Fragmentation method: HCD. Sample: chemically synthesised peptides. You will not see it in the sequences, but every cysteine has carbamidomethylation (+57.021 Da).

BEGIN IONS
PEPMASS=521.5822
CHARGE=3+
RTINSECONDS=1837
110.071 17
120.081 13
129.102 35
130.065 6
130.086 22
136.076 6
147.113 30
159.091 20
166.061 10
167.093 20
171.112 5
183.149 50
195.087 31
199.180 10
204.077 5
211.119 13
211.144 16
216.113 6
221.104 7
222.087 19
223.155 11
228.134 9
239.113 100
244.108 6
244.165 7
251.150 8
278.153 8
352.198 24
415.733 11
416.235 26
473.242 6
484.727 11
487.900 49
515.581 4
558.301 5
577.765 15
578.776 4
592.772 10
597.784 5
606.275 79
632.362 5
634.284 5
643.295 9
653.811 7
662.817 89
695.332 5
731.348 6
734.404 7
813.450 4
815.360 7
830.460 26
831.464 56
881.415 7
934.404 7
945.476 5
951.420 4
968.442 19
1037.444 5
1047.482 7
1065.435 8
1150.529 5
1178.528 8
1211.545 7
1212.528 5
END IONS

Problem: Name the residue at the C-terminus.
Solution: Lysine, K.

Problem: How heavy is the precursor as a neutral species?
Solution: 1561.725 Da, where the mass equals 3 times (m/z − 1.00728).

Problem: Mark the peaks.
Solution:
147.11: y1
278.15: y2
695.33: y5
881.42: y6
968.44: y7
484.73: y7^2
577.77: y8^2
1211.55: y9
606.28: y9^2
662.82: y10^2
731.35: y11^2
487.90: y11^3
239.11: b2
352.20: b3
592.77: b9^2
643.30: b10^2
129.10: y1-H2O
130.09: y1-NH3
951.42: y7-NH3
653.81: y10-H2O^2
221.10: b2-H2O
211.12: a2
515.58: p-H2O^3
171.11: int(IG)
216.11: int(GW-CO)
223.16: int(HI-CO)
244.11: int(GW)
251.15: int(HI)
110.07: Imm-H
159.09: Imm-W

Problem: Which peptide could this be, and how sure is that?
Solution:
#1 THIGWSWRCTMK: 99%